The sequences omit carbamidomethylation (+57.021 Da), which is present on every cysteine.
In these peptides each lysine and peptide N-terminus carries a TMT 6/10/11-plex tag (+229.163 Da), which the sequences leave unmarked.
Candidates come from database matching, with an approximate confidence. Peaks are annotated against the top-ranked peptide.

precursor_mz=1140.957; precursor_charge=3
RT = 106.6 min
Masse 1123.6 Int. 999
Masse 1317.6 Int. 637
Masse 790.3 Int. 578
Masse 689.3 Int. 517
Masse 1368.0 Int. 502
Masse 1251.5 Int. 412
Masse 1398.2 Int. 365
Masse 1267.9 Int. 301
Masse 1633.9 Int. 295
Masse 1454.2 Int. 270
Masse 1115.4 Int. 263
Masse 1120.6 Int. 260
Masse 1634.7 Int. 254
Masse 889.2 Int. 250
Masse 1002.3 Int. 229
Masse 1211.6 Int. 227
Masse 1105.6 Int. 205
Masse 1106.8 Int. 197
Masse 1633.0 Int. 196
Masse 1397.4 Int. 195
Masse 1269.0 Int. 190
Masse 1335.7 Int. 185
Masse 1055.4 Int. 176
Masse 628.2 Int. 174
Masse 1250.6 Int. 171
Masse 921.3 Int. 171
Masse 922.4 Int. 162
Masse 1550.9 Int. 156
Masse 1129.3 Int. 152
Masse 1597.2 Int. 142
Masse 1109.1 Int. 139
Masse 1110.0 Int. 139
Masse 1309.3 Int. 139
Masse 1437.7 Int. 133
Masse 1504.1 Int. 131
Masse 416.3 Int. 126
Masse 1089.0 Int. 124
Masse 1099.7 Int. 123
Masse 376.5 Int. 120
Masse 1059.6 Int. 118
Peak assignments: y7 at 921.3 | y9 +GK at 1335.7 | y16 2+ at 1055.4 | y22 2+ at 1397.4 | y23 2+ +L at 1454.2 | b2 +GE at 416.3 | b4 +VL at 628.2 | b19 2+ at 1250.6 | b22 2+ +PLY at 1437.7 | y12-H2O at 1633.0 | y12-NH3 at 1633.9
Sequence: GEVLPEEVTEESLEESVGKPLYLIFR (fairly confident)
Elemental formula: C150[13C]8H252N32[15N]2O49
Calculated monoisotopic mass: 3419.8481 Da
Intensity explained: 21%
Bond coverage: 7 of 25
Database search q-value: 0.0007
Protein: Integrator complex subunit 3 (Ints3, Q7TPD0)
Protein positions: 631-656
Measured neutral mass: 3419.849 Da
Stretches of unproven order: G1-E2, P5-E10, E11-V17, G18-K19, P20-Y22, L23-R26

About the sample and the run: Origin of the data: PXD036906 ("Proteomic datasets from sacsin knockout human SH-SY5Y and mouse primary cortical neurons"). Sample species: Mus musculus. Lysates acetone precipitated, reduced, alkylated, trypsin digested, TMT labelled and mixed, high pH reversed-phase fractionated into 24 concatenated fractions; nanoLC C18 on Orbitrap Fusion Lumos in SPS-MS3 mode. Proteins were cut into peptides with trypsin. The fragments were produced by CID. Low-resolution MS/MS; allow 0.5 m/z on fragment masses.